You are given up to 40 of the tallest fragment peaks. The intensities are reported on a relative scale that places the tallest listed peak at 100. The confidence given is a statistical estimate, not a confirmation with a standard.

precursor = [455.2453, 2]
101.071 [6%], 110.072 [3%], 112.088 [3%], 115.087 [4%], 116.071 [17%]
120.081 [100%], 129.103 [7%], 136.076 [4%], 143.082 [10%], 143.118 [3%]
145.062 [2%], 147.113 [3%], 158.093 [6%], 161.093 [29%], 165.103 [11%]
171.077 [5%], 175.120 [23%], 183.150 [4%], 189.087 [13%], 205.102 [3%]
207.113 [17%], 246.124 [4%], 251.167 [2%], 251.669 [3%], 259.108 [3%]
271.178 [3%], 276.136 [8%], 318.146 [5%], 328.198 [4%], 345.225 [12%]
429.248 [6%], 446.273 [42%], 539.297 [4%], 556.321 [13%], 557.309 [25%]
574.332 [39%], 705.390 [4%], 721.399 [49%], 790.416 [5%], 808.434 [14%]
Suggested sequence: TSFQTGLR (high)
Modified residues: none | Formula: C39H64N12O13 | Calculated mass: 908.4716 Da | Precursor mass error: +4.9 ppm | Share of listed intensity explained: 79% | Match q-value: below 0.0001 | Precursor neutral mass: 908.476 Da | Order not fixed by the main ion series: G6-L7
Annotated peaks: imm. Q at 101.07; imm. R-NH3 at 112.09; imm. F at 120.08; y1-NH3+ at 158.09; a2+ at 161.09; b2-H2O+ at 171.08; y1+ at 175.12; b2+ at 189.09; y2-NH3+ at 271.18; FQ internal at 276.14; b3-H2O+ at 318.15; y3-NH3+ at 328.20; y3+ at 345.23; y4-NH3+ at 429.25; y4+ at 446.27; y5-H2O+ at 556.32; y5-NH3+ at 557.31; y5+ at 574.33; y6+ at 721.40; y7-H2O+ at 790.42; y7+ at 808.43

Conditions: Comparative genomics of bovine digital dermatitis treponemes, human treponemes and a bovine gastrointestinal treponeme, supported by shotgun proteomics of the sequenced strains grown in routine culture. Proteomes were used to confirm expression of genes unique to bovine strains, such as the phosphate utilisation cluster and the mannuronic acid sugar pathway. Sample conditions: material: cell pellet. The digesting enzyme was trypsin. Acquisition was done on Q Exactive.